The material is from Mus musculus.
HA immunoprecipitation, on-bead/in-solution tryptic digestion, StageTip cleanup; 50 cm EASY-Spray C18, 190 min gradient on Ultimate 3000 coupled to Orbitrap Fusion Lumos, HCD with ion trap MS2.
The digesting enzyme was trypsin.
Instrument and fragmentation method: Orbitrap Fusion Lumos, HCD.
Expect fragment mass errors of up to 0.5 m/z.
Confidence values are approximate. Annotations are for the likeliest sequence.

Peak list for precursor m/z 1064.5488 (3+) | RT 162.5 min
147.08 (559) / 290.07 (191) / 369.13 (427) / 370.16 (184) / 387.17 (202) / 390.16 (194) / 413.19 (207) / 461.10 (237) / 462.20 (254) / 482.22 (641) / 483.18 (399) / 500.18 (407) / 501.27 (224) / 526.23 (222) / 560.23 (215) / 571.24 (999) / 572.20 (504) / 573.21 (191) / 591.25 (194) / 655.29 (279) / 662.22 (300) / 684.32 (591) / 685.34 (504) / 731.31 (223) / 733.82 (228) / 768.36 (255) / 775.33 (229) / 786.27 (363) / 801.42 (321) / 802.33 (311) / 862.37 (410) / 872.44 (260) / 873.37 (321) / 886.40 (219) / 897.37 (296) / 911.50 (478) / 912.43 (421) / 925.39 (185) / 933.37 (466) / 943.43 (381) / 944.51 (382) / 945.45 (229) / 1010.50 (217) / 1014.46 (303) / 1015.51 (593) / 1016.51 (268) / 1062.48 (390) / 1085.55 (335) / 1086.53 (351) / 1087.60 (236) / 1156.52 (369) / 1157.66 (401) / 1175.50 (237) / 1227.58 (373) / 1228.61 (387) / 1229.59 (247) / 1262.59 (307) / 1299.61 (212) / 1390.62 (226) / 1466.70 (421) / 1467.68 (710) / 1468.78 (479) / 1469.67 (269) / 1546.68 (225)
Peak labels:
m/z 147.08: y1
m/z 390.16: y4
m/z 461.10: y5
m/z 560.23: y6
m/z 801.42: y9
m/z 872.44: y10
m/z 943.43: y11
m/z 1014.46: y12
m/z 1085.55: y13
m/z 1156.52: y14
m/z 1227.58: y15
m/z 1466.70: y18
m/z 733.82: y18^2+
m/z 387.17: b4
m/z 500.18: b5
m/z 571.24: b6
m/z 684.32: b7
m/z 911.50: b9
m/z 925.39: y11-18
m/z 369.13: b4-18
m/z 482.22: b5-18
m/z 572.20: b6 isotope
Proposed sequence: [Acetyl]-ATATIALQVNGQQGGGSEPAAAAAAAAAAVVAAGDK
Reliability: very high, 99%
Formula: C134H223N41O49
Calculated mass: 3190.6218 Da
Mass error: +0.9 ppm
Explained intensity: 40%
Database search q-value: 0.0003
From protein: Poly(U)-binding-splicing factor PUF60 (Puf60, Q3UEB3)
Measured neutral mass: 3190.625 Da
Order not fixed by the main ion series: A1-T4, Q8-V9, N10-E18, P19-A21, A28-V30, A33-D35